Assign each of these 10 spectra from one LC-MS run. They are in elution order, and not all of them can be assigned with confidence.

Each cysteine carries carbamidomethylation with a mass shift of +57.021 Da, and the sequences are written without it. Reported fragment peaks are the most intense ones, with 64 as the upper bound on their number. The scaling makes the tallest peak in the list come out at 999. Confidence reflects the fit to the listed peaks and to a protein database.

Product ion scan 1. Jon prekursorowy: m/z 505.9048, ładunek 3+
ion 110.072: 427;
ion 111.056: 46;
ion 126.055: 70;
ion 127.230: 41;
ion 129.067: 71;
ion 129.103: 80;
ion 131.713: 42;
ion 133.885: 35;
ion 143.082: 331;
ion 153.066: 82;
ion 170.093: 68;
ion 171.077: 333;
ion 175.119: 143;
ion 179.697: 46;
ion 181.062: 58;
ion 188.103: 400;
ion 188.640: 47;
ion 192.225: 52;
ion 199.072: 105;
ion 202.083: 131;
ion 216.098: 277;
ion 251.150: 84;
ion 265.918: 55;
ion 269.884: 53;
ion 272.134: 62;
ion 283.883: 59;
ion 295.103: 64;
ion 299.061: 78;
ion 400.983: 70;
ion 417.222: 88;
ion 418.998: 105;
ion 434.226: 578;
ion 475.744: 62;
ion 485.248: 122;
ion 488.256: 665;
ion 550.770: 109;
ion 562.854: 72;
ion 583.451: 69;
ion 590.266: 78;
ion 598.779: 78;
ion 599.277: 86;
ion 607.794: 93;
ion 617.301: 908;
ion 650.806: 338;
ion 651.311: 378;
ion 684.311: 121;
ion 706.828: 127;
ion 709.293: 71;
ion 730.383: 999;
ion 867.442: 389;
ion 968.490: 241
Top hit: NTSNMTHLEAQNR - 0.99
Molecular formula: C59H98N22O23S; Intensity explained: 70%; Cleavages seen: 8 of 12; Protein: PDZ and LIM domain protein 1 (PDLIM1, O00151); Protein positions: 57-69; Taxon: Homo sapiens; Measured neutral mass: 1514.693 Da
Annotated peaks: 175.119 y1, 417.222 y3, 488.256 y4, 617.301 y5, 730.383 y6, 867.442 y7, 434.226 y7^2, 968.490 y8, 650.806 y11^2, 216.098 b2, 272.134 y2-NH3, 475.744 y8-H2O^2, 598.779 y10-NH3^2, 199.072 b2-NH3, 188.103 a2, 202.083 int. SN, 251.150 int. HL, 110.072 imm(H), 599.277 y10-NH3^2+i, 651.311 y11^2+i

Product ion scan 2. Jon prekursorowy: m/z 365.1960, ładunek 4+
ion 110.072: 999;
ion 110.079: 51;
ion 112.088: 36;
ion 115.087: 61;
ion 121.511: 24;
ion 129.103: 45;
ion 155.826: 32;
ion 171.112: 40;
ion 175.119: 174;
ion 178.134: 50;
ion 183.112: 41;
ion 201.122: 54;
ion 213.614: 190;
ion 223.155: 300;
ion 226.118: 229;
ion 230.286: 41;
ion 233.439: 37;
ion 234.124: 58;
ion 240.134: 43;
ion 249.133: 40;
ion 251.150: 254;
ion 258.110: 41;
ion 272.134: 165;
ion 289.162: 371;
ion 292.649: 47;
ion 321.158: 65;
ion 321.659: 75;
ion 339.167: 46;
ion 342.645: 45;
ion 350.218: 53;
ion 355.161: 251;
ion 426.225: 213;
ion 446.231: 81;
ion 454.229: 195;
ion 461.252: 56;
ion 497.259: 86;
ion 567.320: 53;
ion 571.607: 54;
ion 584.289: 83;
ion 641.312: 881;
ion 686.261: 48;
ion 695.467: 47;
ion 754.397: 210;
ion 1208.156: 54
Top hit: PQEVLHIGSAHNR - 0.99
Molecular formula: C62H100N22O19; Intensity explained: 84%; Cleavages seen: 11 of 12; Protein: PDZ and LIM domain protein 1 (PDLIM1, O00151); Protein positions: 110-122; Taxon: Homo sapiens; Measured neutral mass: 1456.755 Da
Annotated peaks: 175.119 y1, 289.162 y2, 426.225 y3, 213.614 y3^2, 497.259 y4, 249.133 y4^2, 584.289 y5, 292.649 y5^2, 641.312 y6, 321.158 y6^2, 754.397 y7, 446.231 y8^2, 226.118 b2, 355.161 b3, 454.229 b4, 567.320 b5, 272.134 y2-NH3, 171.112 int. IG, 223.155 int. LH-CO, 251.150 int. LH, 258.110 int. QE, 350.218 int. VLH, 110.072 imm(H), 112.088 imm(R-NH3)

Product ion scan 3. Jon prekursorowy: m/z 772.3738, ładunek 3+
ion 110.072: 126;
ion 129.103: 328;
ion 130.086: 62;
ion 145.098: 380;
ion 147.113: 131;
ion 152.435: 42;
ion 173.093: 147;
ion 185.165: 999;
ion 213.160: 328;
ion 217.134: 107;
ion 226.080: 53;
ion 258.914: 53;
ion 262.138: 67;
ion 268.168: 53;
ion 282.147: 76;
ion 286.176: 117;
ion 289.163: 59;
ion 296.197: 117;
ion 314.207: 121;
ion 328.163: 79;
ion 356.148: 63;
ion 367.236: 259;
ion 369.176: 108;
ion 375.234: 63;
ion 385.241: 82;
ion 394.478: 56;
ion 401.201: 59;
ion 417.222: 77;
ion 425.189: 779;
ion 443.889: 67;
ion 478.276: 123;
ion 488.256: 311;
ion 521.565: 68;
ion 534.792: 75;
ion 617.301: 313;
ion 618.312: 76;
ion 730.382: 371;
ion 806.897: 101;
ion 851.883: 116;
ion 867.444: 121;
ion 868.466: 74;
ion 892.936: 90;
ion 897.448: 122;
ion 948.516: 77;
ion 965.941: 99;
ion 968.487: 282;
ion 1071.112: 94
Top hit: VITAIDGEN[+0.9840]TSNMTHLEAQNR - 0.55; or VITAIDGENTSN[+0.9840]MTHLEAQNR - 0.35; or VITAIDGENTSNMTHLEAQNR picked at isotope +1 - 0.05
Protein: PDZ and LIM domain protein 1 (PDLIM1, O00151); Protein positions: 49-69; Taxon: Homo sapiens; Measured neutral mass: 2314.100 Da
Annotated peaks under the best match: 289.163 y2, 417.222 y3, 488.256 y4, 617.301 y5, 730.382 y6, 867.444 y7, 968.487 y8, 851.883 y15^2, 965.941 y17^2, 213.160 b2, 314.207 b3, 385.241 b4, 296.197 b3-H2O, 367.236 b4-H2O, 185.165 a2, 145.098 int. TA-CO, 173.093 int. TA, 268.168 int. ITA-H2O, 286.176 int. ITA, 401.201 int. TAID, 110.072 imm(H)

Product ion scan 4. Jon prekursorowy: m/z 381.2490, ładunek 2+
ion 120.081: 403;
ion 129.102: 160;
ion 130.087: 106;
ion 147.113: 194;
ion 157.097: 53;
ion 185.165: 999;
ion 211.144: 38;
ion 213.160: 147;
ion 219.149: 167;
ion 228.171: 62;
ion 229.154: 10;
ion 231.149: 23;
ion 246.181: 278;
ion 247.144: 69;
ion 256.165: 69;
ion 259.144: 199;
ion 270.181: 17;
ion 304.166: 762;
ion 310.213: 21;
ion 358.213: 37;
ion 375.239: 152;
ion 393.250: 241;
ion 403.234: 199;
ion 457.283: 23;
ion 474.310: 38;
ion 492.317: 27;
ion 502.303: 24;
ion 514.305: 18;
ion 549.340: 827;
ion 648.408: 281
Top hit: IVGVFVK - 0.99
Molecular formula: C38H64N8O8; Intensity explained: 93%; Cleavages seen: 6 of 6; Protein: PDZ and LIM domain protein 1 (PDLIM1, O00151); Protein positions: 267-273; Taxon: Homo sapiens; Measured neutral mass: 760.483 Da
Annotated peaks: 147.113 y1, 246.181 y2, 393.250 y3, 492.317 y4, 549.340 y5, 648.408 y6, 213.160 b2, 270.181 b3, 129.102 y1-H2O, 130.087 y1-NH3, 228.171 y2-H2O, 229.154 y2-NH3, 375.239 y3-H2O, 474.310 y4-H2O, 185.165 a2, 157.097 int. VG, 219.149 int. VF-CO, 247.144 int. VF, 256.165 int. VGV, 304.166 int. GVF, 403.234 int. VGVF, 120.081 imm(F)

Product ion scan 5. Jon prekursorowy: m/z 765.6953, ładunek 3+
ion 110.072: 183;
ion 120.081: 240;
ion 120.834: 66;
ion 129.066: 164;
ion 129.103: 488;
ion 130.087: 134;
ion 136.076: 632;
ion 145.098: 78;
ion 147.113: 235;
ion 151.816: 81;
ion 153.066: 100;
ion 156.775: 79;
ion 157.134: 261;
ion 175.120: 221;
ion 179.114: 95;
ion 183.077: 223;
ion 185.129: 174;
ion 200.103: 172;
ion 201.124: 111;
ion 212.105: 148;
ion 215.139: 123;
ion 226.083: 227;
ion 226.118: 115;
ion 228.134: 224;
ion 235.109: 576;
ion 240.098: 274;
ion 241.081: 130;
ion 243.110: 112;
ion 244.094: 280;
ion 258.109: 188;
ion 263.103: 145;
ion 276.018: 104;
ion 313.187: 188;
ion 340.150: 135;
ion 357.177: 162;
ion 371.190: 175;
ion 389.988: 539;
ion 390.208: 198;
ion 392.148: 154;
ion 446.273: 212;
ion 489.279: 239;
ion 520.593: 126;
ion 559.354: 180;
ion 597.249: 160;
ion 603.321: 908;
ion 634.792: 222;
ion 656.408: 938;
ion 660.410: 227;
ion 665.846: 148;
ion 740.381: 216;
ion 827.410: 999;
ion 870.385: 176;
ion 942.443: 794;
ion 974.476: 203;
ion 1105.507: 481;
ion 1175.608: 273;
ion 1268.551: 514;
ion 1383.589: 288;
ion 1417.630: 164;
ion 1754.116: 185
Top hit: IAQELNELDYYDSHNVNTR picked at isotope +1 - 0.90
Molecular formula: C98H148N28O36; Intensity explained: 54%; Cleavages seen: 13 of 18; Protein: Alpha-actinin-4 (ACTN4, O43707); Protein positions: 476-494; Taxon: Homo sapiens; Measured neutral mass: 2294.064 Da (M+1 peak)
Annotated peaks: 175.120 y1, 390.208 y3, 489.279 y4, 603.321 y5, 740.381 y6, 827.410 y7, 942.443 y8, 1105.507 y9, 1268.551 y10, 634.792 y10^2, 1383.589 y11, 870.385 y14^2, 185.129 b2, 313.187 b3, 157.134 a2, 200.103 int. AQ, 226.083 int. NE-H2O, 228.134 int. LN, 240.098 int. QE-H2O, 244.094 int. NE, 258.109 int. QE, 357.177 int. ELN, 371.190 int. QEL, 110.072 imm(H), 136.076 imm(Y)

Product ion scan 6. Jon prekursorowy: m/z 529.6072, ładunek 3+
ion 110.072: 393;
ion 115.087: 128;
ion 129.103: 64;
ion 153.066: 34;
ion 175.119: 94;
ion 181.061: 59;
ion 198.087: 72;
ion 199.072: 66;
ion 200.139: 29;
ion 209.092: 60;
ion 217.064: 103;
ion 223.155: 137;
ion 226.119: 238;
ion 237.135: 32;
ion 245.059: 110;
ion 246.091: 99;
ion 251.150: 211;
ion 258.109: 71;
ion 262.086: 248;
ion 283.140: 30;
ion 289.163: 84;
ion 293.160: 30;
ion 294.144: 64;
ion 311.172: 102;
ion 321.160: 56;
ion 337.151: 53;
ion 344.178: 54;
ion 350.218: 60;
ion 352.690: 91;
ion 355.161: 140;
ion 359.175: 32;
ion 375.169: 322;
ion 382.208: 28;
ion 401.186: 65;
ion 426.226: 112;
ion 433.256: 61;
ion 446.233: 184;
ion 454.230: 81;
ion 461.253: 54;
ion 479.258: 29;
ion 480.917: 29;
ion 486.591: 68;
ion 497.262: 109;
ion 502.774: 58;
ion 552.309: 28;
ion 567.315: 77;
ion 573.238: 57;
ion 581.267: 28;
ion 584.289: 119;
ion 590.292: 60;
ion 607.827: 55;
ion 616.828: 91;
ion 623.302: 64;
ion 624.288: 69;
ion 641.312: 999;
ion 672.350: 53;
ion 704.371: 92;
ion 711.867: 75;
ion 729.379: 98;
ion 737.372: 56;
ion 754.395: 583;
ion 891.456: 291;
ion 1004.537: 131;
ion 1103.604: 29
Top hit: EPQEVLHIGSAHNR - 0.99
Molecular formula: C67H107N23O22; Intensity explained: 69%; Cleavages seen: 12 of 13; Protein: PDZ and LIM domain protein 1 (PDLIM1, O00151); Protein positions: 109-122; Taxon: Homo sapiens; Measured neutral mass: 1585.800 Da
Annotated peaks: 175.119 y1, 289.163 y2, 426.226 y3, 497.262 y4, 584.289 y5, 641.312 y6, 321.160 y6^2, 754.395 y7, 891.456 y8, 446.233 y8^2, 1004.537 y9, 502.774 y9^2, 1103.604 y10, 552.309 y10^2, 616.828 y11^2, 729.379 y13^2, 486.591 y13^3, 355.161 b3, 623.302 y6-H2O, 624.288 y6-NH3, 737.372 y7-NH3, 607.827 y11-H2O^2, 672.350 y12-NH3^2, 209.092 b2-H2O, 337.151 b3-H2O, 223.155 int. LH-CO, 226.119 int. PQ, 251.150 int. LH, 258.109 int. QE, 350.218 int. VLH, 454.230 int. PQEV, 567.315 int. PQEVL, 704.371 int. PQEVLH, 110.072 imm(H)

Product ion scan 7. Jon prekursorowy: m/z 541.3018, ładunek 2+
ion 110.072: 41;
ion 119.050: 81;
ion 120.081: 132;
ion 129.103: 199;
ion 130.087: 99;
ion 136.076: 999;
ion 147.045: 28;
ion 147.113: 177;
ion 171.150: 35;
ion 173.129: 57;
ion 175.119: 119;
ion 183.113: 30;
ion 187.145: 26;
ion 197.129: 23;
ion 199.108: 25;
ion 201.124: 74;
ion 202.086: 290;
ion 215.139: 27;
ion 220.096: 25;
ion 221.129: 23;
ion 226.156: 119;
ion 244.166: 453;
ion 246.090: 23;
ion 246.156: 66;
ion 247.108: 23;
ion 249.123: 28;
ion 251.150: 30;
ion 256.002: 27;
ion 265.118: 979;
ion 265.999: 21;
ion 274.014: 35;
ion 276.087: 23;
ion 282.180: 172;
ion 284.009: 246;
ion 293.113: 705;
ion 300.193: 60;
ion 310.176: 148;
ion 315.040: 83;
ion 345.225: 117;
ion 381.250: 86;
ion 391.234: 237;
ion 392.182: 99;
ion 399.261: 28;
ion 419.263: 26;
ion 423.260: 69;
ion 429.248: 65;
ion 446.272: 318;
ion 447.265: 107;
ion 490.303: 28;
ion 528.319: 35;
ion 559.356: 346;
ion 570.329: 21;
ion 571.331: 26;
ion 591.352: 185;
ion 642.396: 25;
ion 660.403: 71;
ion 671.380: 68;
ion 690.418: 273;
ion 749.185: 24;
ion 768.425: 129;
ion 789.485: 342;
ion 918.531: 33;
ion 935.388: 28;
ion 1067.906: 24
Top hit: YEVVTVFPK - 0.99
Molecular formula: C53H80N10O14; Intensity explained: 64%; Cleavages seen: 8 of 8; Protein: PDZ and LIM domain protein 1 (PDLIM1, O00151); Protein positions: 321-329; Taxon: Homo sapiens; Measured neutral mass: 1080.589 Da
Annotated peaks: 147.113 y1, 244.166 y2, 391.234 y3, 490.303 y4, 591.352 y5, 690.418 y6, 789.485 y7, 918.531 y8, 293.113 b2, 392.182 b3, 129.103 y1-H2O, 130.087 y1-NH3, 226.156 y2-H2O, 265.118 a2, 173.129 int. VT-CO, 183.113 int. VT-H2O, 201.124 int. VT, 282.180 int. VVT-H2O, 300.193 int. VVT, 399.261 int. VVTV, 120.081 imm(F), 136.076 imm(Y)

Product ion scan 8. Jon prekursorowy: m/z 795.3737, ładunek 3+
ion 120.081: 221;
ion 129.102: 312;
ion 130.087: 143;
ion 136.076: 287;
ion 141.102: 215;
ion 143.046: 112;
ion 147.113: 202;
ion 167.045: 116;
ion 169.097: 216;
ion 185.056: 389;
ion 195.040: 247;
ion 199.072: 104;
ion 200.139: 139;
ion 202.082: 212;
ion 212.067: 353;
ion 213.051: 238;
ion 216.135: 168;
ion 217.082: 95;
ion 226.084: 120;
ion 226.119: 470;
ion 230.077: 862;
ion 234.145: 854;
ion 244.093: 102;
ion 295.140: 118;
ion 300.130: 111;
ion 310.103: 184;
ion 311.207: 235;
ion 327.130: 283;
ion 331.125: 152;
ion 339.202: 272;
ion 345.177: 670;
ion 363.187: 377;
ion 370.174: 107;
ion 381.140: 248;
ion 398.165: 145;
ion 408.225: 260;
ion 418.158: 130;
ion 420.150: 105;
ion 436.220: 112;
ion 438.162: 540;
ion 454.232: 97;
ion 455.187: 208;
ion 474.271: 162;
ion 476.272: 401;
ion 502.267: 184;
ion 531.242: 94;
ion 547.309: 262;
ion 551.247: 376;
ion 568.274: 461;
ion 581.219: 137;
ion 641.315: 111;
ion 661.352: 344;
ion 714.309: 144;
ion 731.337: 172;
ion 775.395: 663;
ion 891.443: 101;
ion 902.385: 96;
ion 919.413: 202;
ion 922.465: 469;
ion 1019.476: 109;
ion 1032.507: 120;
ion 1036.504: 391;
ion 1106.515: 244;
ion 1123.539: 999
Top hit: NN[+0.9840]PAGLYSSENISNFNNALESK - 0.75; or N[+0.9840]NPAGLYSSENISNFNNALESK - 0.20
Protein: PDZ and LIM domain protein 1 (PDLIM1, O00151); Protein positions: 145-166; Taxon: Homo sapiens; Measured neutral mass: 2383.099 Da
Annotated peaks under the best match: 147.113 y1, 234.145 y2, 363.187 y3, 476.272 y4, 547.309 y5, 661.352 y6, 775.395 y7, 922.465 y8, 1036.504 y9, 1123.539 y10, 230.077 b2, 327.130 b3, 398.165 b4, 455.187 b5, 568.274 b6, 731.337 b7, 129.102 y1-H2O, 130.087 y1-NH3, 216.135 y2-H2O, 345.177 y3-H2O, 1019.476 y9-NH3, 1106.515 y10-NH3, 212.067 b2-H2O, 213.051 b2-NH3, 310.103 b3-NH3, 381.140 b4-NH3, 438.162 b5-NH3, 551.247 b6-NH3, 714.309 b7-NH3, 202.082 a2, 370.174 a4, 141.102 int. PA-CO, 169.097 int. PA, 199.072 int. SE-H2O, 217.082 int. SE, 226.084 int. EN-H2O, 226.119 int. PAG, 244.093 int. EN, 300.130 int. NNA, 331.125 int. SEN, 339.202 int. PAGL, 418.158 int. SSEN, 502.267 int. PAGLY, 120.081 imm(F), 136.076 imm(Y)

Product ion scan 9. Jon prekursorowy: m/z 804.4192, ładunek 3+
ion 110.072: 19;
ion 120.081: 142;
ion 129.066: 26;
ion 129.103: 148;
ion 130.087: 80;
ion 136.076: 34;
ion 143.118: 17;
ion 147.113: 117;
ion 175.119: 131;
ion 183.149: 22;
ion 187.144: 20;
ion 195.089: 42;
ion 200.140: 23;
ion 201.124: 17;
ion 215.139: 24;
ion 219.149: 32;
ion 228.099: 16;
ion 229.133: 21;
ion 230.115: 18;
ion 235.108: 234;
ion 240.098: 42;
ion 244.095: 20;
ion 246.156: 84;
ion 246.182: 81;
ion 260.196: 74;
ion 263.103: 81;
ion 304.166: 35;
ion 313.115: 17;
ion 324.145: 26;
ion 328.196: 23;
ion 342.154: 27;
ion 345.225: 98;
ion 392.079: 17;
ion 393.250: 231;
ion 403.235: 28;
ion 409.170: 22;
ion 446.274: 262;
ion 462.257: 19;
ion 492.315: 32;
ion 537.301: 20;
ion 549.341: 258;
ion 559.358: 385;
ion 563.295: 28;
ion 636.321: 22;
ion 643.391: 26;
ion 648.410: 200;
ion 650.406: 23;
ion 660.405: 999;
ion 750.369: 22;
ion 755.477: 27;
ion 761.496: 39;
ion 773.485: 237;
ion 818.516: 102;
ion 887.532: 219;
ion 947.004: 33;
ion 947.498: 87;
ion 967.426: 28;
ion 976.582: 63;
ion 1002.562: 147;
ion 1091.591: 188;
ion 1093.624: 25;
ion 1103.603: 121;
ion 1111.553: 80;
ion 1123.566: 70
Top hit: HLEAQN[+0.9840]RIKGCTDNLTLTVAR - 0.50; or HLEAQ[+0.9840]NRIKGCTDNLTLTVAR - 0.45
Protein: PDZ and LIM domain protein 1 (PDLIM1, O00151); Protein positions: 63-83; Taxon: Homo sapiens; Measured neutral mass: 2410.236 Da
Annotated peaks under the best match: 175.119 y1, 246.156 y2, 345.225 y3, 446.274 y4, 559.358 y5, 660.405 y6, 773.485 y7, 887.532 y8, 1002.562 y9, 1103.603 y10, 1091.591 b9, 229.133 y2-NH3, 328.196 y3-NH3, 755.477 y7-H2O, 537.301 b9-H2O^2, 187.144 int. LT-CO, 201.124 int. TV, 215.139 int. LT, 110.072 imm(H)

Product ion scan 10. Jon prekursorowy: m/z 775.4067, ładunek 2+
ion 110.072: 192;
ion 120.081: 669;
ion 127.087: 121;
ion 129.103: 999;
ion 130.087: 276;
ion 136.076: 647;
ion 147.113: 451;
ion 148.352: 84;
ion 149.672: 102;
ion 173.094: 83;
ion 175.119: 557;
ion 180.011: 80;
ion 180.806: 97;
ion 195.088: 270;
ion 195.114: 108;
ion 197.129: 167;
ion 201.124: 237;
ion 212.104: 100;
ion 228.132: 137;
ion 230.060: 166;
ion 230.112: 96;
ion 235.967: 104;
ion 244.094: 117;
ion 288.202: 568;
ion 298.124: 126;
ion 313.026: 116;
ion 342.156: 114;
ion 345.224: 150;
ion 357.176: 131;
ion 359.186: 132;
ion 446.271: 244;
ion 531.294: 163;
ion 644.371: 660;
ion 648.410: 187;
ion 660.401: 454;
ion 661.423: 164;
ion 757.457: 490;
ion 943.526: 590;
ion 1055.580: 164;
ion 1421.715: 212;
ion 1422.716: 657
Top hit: KGYEEWLLNEIR - 0.99
Molecular formula: C71H108N18O21; Intensity explained: 36%; Cleavages seen: 7 of 11; Measured neutral mass: 1548.799 Da
Annotated peaks: 175.119 y1, 288.202 y2, 531.294 y4, 644.371 y5, 757.457 y6, 943.526 y7, 1421.715 y11, 357.176 int. LNE, 136.076 imm(Y)

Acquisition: The biological source of the sample is Homo sapiens. The experiment used HCD for fragmentation.